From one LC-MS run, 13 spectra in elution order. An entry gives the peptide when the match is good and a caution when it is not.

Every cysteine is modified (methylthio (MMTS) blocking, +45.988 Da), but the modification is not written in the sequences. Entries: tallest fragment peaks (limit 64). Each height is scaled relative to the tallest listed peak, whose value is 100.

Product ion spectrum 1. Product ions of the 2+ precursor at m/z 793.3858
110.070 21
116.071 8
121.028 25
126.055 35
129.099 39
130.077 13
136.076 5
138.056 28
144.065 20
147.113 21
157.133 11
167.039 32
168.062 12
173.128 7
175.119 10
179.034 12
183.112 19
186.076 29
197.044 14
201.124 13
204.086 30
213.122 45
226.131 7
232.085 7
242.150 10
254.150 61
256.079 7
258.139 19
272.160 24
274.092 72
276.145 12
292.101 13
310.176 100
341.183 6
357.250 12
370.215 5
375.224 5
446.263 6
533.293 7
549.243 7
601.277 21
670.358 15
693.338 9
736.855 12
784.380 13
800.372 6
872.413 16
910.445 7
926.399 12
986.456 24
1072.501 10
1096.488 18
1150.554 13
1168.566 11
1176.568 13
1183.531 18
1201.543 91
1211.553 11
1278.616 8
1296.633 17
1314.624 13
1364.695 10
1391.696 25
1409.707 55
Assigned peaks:
147.113: y_1
375.224: y_3
446.263: y_4
533.293: y_5
670.358: y_6
872.413: y_8
986.456: y_9
1201.543: y_11
601.277: y_11^2
1314.624: y_12
693.338: y_13^2
736.855: y_14^2
201.124: b_2
272.160: b_3
549.243: y_10-NH3^2
1183.531: y_11-H2O
183.112: b_2-H2O
254.150: b_3-H2O
173.128: a_2
110.070: H immonium
Suggested sequence: LSAISQNSDHSAVEK [fairly confident, 90%]
Share of listed intensity explained: 32% | Order taken from the database: S5-Q6, S8-D9, V13-E14

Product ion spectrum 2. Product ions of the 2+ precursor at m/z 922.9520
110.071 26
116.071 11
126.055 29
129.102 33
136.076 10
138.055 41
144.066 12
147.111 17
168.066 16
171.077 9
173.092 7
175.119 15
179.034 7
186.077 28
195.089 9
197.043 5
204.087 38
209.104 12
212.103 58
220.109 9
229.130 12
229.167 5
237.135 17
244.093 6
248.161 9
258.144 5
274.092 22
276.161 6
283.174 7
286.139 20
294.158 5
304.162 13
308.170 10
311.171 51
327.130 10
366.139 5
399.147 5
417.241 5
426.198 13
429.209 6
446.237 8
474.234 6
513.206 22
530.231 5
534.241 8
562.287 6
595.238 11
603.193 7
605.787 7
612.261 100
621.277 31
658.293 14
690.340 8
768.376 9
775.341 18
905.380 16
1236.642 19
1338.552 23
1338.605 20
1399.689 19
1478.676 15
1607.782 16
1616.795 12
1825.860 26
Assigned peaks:
147.111: y_1
248.161: y_2
562.287: y_5
690.340: y_6
1236.642: y_11
1399.689: y_12
1607.782: y_14
237.135: b_2
308.170: b_3
129.102: y_1-H2O
110.071: H immonium
136.076: Y immonium
Suggested sequence: VHAHYGQFTLQNEATK picked at isotope +1 [fairly confident, 90%]
Share of listed intensity explained: 18% | From protein: Fibrinogen beta chain (EOD39_15608, A0A444UCL7) | Order taken from the database: V1-H2, G6-L10, N12-A14

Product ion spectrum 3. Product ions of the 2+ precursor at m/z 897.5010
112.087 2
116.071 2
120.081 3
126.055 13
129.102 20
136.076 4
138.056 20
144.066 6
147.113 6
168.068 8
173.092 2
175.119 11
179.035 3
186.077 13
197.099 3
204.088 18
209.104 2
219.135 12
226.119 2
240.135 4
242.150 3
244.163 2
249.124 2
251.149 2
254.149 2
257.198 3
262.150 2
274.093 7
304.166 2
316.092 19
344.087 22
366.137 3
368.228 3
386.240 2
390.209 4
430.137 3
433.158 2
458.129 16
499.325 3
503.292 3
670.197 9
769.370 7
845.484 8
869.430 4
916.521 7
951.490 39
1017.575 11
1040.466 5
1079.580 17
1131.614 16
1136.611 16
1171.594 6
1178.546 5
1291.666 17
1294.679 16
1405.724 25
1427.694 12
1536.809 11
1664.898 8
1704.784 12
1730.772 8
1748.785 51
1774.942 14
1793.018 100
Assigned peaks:
175.119: y_1
390.209: y_3
503.292: y_4
845.484: y_8
916.521: y_9
1017.575: y_10
1131.614: y_11
1294.679: y_12
1536.809: y_14
1664.898: y_15
257.198: b_2
386.240: b_3
499.325: b_4
368.228: b_3-H2O
112.087: R-NH3 immonium
136.076: Y immonium
Suggested sequence: KKELYNTASAALISQR picked at isotope +1 [confident, 99%]
Share of listed intensity explained: 16% | From protein: Mesothelin-like protein (EOD39_2797, A0A444TYL7) | Order taken from the database: S9-L12, S14-Q15

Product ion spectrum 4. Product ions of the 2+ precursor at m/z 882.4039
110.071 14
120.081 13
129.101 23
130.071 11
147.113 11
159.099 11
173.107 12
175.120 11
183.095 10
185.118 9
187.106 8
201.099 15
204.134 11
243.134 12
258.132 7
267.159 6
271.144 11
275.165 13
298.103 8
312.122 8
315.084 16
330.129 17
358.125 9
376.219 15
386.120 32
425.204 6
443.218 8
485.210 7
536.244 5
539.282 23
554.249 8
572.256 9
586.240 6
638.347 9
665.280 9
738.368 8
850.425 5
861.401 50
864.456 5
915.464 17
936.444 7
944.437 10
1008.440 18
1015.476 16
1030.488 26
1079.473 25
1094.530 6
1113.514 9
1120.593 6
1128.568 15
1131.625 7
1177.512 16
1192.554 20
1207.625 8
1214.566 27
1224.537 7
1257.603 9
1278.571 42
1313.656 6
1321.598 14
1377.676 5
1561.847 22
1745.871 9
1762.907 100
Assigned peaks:
147.113: y_1
665.280: y_5
861.401: y_7
1008.440: y_8
1079.473: y_9
1192.554: y_10
1321.598: y_11
330.129: b_3
443.218: b_4
572.256: b_5
129.101: y_1-H2O
944.437: y_8-CH4SO
1015.476: y_9-CH4SO
1257.603: y_11-CH4SO
312.122: b_3-H2O
425.204: b_4-H2O
554.249: b_5-H2O
738.368: b_7-H2O
Suggested sequence: EAELELAM(ox)PVEMEEK [leaning, 75%]

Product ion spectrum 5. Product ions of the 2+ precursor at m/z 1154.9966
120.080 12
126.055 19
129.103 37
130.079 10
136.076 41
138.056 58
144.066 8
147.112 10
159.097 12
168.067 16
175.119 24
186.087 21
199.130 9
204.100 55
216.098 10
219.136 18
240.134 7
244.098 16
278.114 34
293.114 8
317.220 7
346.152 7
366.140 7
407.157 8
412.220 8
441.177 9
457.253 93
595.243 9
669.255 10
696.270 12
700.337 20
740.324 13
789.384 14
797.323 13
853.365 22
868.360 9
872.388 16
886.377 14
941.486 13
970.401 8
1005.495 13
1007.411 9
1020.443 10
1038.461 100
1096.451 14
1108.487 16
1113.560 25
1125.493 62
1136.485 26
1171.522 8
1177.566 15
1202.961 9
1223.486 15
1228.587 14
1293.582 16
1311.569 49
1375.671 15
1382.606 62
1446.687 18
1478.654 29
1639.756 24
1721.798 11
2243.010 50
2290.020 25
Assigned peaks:
147.112: y_1
317.220: y_3
1293.582: y_12
1639.756: y_16
244.098: b_3
407.157: b_4
669.255: b_6
797.323: b_8
868.360: b_9
129.103: y_1-H2O
216.098: a_3
120.080: F immonium
136.076: Y immonium
Suggested sequence: GGEYDFGAAFDGDGDRN(deam)M(ox)VLGK picked at isotope +1 [tentative, 60%]; GGEYDFGAAFDGDGDRNM(ox)VLGK picked at isotope +2 [doubtful, 5%]
Either deamidation, or the instrument picked a heavier isotope.

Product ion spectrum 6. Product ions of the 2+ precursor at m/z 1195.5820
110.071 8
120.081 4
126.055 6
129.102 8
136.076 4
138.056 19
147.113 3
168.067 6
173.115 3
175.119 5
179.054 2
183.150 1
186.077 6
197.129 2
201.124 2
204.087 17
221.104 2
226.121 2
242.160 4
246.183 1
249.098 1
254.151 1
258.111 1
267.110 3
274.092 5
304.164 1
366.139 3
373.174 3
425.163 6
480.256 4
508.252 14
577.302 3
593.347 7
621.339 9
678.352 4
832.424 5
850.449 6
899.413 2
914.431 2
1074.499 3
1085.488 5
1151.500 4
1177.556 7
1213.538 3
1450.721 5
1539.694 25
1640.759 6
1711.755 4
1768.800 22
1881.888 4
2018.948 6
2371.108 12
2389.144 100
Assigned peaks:
175.119: y_1
425.163: y_3
899.413: y_7
1085.488: y_9
1213.538: y_10
1539.694: y_13
1640.759: y_14
1768.800: y_16
1881.888: y_17
2018.948: y_18
1074.499: y_19^2
508.252: b_4
621.339: b_5
678.352: b_6
850.449: b_8
832.424: b_8-H2O
480.256: a_4
2389.144: parent
110.071: H immonium
120.081: F immonium
Suggested sequence: LQEHIGATPTQQGEFVIDCTR picked at isotope +1 [fairly confident, 90%]
Share of listed intensity explained: 62% | From protein: Nothepsin (CTSE, A0AAD8DFN9) | Order taken from the database: L1-Q2, P9-Q11, G13-E14, F15-D18, C19-T20

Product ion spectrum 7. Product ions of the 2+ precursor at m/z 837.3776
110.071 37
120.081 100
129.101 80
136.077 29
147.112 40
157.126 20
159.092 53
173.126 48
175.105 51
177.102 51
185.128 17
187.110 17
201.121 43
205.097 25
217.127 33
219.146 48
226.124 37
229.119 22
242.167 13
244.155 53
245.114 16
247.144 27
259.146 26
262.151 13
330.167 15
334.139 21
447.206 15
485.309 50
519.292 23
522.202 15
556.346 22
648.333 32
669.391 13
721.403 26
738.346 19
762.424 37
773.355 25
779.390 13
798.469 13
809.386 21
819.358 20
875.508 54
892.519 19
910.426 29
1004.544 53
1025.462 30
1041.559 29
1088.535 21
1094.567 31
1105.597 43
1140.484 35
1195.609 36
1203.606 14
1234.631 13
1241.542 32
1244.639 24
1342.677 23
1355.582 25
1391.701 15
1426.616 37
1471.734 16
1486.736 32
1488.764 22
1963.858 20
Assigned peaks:
738.346: y_6
809.386: y_7
910.426: y_8
1025.462: y_9
1140.484: y_10
1241.542: y_11
1355.582: y_12
1426.616: y_13
247.144: b_2
447.206: y_8-NH3^2
219.146: a_2
120.081: F immonium
Suggested sequence: VFANTDDTACLLGMR picked at isotope +1 [confident, 99%]
Share of listed intensity explained: 22% | Order taken from the database: V1-F2, C10-R15

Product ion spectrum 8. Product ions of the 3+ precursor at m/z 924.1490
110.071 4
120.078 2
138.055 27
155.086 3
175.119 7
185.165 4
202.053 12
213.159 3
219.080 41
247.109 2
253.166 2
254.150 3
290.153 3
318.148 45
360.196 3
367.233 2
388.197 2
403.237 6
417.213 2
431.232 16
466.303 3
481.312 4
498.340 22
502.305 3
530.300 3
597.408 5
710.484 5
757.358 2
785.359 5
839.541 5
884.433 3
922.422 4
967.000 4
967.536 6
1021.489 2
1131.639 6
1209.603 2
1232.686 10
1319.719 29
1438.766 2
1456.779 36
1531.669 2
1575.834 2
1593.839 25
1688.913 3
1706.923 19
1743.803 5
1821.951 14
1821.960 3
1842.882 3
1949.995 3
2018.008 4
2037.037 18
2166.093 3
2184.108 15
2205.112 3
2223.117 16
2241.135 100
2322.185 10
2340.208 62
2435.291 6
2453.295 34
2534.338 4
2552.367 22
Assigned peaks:
175.119: y_1
498.340: y_4
597.408: y_5
839.541: y_7
1131.639: y_9
1232.686: y_10
1319.719: y_11
1456.779: y_12
1593.839: y_13
1706.923: y_14
1821.951: y_15
1949.995: y_16
2037.037: y_17
2184.108: y_18
2241.135: y_19
2340.208: y_20
2453.295: y_21
2552.367: y_22
219.080: b_2
318.148: b_3
431.232: b_4
530.300: b_5
481.312: y_4-NH3
1438.766: y_12-H2O
1575.834: y_13-H2O
1688.913: y_14-H2O
967.000: y_16-NH3^2
2166.093: y_18-H2O
2223.117: y_19-H2O
2322.185: y_20-H2O
2435.291: y_21-H2O
2534.338: y_22-H2O
254.150: b_3-CH4SO
367.233: b_4-CH4SO
466.303: b_5-CH4SO
290.153: a_3
403.237: a_4
502.305: a_5
185.165: internal-VL-CO
213.159: internal-VL
247.109: internal-M(ox)V
360.196: internal-M(ox)VL
110.071: H immonium
Suggested sequence: AM(ox)VLVGFSQN(deam)LHHSTYEELVPLIR [fairly confident, 90%]; AM(ox)VLVGFSQ(deam)NLHHSTYEELVPLIR [doubtful, 10%]
Positional isomers that this scan does not fully resolve.
Share of listed intensity explained: 86% | From protein: Serum albumin 2-like (alb2, A0AAD8GI69) | Order taken from the database: A1-M2, Y16-E17, E18-L19, P21-I23

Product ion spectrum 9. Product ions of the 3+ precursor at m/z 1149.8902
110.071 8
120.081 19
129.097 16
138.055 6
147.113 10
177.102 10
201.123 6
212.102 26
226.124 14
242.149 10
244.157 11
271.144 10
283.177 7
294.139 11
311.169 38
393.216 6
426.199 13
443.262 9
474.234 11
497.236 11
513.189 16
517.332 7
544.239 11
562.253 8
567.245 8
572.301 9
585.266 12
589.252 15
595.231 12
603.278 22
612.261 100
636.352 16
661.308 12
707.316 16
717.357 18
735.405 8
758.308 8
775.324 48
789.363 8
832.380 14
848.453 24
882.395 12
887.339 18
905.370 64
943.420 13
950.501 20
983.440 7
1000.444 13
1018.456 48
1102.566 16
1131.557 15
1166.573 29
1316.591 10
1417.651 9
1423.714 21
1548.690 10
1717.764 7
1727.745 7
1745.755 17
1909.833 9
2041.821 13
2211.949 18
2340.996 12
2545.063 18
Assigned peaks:
147.113: y_1
393.216: y_3
735.405: y_7
950.501: y_10
1166.573: y_12
1423.714: y_15
201.123: b_2
943.420: b_8
585.266: b_10^2
1316.591: b_11
1417.651: b_12
1548.690: b_13
882.395: b_15^2
426.199: b_4-H2O
1745.755: b_15-H2O
120.081: F immonium
Suggested sequence: VTDQNDNRPEFTMNTFLGSISEGSAVGSVVM(ox)K picked at isotope +1 [fairly confident, 90%]
Share of listed intensity explained: 21% | From protein: Cadherin-1 (AOXY_G18235, A0AAD8D3U3) | Order taken from the database: V1-T2, D3-R8, P9-E10, N14-T15, F16-L17, G18-I20, S21-E22, G23-A25, V26-V29, V30-M31

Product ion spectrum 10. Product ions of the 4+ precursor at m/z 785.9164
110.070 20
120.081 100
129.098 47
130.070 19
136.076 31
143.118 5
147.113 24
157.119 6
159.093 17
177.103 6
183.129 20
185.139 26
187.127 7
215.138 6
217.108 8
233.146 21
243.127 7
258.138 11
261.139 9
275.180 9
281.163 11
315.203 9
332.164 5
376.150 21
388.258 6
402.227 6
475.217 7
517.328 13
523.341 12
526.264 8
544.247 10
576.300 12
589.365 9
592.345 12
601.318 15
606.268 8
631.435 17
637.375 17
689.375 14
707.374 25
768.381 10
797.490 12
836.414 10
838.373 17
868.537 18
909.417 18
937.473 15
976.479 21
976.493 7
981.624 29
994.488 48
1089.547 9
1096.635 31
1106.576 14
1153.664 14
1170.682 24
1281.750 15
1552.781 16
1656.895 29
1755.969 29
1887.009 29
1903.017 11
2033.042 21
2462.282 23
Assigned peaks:
147.113: y_1
388.258: y_3
592.345: y_5
707.374: y_6
836.414: y_7
937.473: y_8
994.488: y_9
797.490: b_7
868.537: b_8
981.624: b_9
1096.635: b_10
1153.664: b_11
1281.750: b_12
1656.895: b_15
1755.969: b_16
1887.009: b_17
976.479: y_9-H2O
1089.547: y_10-H2O
215.138: internal-IT
376.150: internal-PYD
475.217: internal-PYDV
120.081: F immonium
136.076: Y immonium
Suggested sequence: IVVDRITALDGKPYDVMFIGTEN(deam)GFLQK [confident, 99%]
Share of listed intensity explained: 49% | Order taken from the database: I1-T7, P13-D15, F18-I19, G24-F25, L26-Q27

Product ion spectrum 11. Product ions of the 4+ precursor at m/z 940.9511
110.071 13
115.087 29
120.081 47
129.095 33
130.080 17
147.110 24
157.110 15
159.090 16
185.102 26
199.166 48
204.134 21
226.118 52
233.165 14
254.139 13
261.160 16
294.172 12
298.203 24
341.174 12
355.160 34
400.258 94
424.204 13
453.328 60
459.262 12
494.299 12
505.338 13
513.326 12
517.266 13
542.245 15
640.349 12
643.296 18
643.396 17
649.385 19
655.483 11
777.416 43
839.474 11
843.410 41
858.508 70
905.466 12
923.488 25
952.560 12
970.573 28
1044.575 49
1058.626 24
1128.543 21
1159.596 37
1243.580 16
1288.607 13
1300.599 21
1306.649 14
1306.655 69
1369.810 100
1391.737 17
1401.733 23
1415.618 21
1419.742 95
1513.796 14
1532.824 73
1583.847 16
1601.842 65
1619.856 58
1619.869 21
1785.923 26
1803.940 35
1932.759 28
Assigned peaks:
542.245: y_4
643.296: y_5
843.410: y_7
1128.543: y_10
1243.580: y_11
1300.599: y_12
1415.618: y_13
1159.596: b_11
1306.655: b_12
1419.742: b_13
1532.824: b_14
1619.856: b_15
1803.940: b_17
1401.733: b_13-H2O
1601.842: b_15-H2O
1785.923: b_17-H2O
1391.737: a_13
355.160: internal-PQE
110.071: H immonium
120.081: F immonium
Suggested sequence: ELDGPSHRPAVFLLSPSPQESTN(deam)GN(deam)GEVSLTCFVK [fairly confident, 85%]
Share of listed intensity explained: 39% | Order taken from the database: E1-V11, P16-S17, P18-T22, G26-V28, S29-L30, C32-K35

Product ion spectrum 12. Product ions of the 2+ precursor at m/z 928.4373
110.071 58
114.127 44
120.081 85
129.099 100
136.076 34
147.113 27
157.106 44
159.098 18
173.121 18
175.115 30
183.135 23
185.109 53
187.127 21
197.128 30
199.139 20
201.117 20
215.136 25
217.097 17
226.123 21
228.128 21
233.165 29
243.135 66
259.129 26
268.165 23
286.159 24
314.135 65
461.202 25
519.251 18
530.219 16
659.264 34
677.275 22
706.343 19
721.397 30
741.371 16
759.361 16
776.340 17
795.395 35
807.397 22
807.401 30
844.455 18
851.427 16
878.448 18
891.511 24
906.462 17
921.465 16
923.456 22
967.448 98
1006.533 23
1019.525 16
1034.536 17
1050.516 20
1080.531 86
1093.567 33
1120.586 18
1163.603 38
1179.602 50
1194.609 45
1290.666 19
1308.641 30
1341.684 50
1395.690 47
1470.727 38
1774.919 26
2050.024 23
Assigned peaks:
519.251: y_4
795.395: y_6
967.448: y_8
1080.531: y_9
1179.602: y_10
1308.641: y_11
314.135: b_3
461.202: b_4
677.275: b_6
776.340: b_7
530.219: b_5-H2O
659.264: b_6-H2O
120.081: F immonium
136.076: Y immonium
Suggested sequence: (+26)-SAEFSEVLGDLYESQR [fairly confident, 85%]
Share of listed intensity explained: 30% | Order taken from the database: S1-E3, G9-D10, L11-Y12, E13-R16

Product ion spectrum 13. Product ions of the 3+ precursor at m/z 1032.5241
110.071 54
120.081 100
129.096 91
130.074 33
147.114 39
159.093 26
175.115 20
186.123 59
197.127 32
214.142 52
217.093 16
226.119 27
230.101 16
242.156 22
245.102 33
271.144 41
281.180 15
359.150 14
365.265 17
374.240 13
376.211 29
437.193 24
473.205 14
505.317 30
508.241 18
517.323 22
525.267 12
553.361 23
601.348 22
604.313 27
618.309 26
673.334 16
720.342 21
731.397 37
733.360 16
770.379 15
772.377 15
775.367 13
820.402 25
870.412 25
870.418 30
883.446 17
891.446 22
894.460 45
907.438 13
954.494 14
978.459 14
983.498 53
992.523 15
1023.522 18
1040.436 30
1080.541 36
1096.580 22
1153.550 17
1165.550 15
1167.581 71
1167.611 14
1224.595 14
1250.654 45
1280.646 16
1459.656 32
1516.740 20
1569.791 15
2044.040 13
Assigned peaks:
147.114: y_1
374.240: y_3
618.309: y_5
731.397: y_6
894.460: y_7
1080.541: y_8
1167.581: y_9
1280.646: y_10
733.360: b_6
870.412: b_7
983.498: b_8
1096.580: b_9
1167.611: b_10
1569.791: b_14
907.438: b_16^2
1250.654: b_11-H2O
186.123: a_2
110.071: H immonium
120.081: F immonium
159.093: W immonium
Suggested sequence: NVDKEFHLLATVSDEN(deam)LSWYLEDNIK picked at isotope +2 [tentative, 55%]; NVDKEFHLLATVSDENLSWYLEDNIK picked at isotope +3 [doubtful, 35%]
Either deamidation, or the instrument picked a heavier isotope.

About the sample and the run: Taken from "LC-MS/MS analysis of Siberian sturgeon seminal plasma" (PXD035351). This sample is of Acipenser baerii origin. Sample conditions: material: seminal plasma; treatment: LH-RH injection. The protease used was trypsin. MS instrument: Orbitrap Exploris 480.